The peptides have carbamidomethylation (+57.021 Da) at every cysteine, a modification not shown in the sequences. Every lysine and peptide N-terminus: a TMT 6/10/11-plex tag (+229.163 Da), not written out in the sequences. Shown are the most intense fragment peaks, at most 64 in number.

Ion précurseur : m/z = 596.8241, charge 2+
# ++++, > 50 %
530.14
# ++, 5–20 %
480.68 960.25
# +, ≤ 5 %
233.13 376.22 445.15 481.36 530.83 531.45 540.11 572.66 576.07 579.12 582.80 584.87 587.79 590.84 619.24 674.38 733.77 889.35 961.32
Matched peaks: 233.13 y2; 960.25 b8; 480.68 b8 2+; 587.79 parent-H2O 2+; 961.32 b8 M+1
Suggested sequence: IAAFADAAVD
Match confidence: 60%
Runners-up: other (prob. 40%)

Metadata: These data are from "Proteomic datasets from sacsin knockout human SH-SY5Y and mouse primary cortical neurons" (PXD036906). The sample analysed here came from Mus musculus. Cleavage enzyme: trypsin. Fragmentation was done with CID. Fragments were measured at unit resolution, so match them within 0.5 m/z.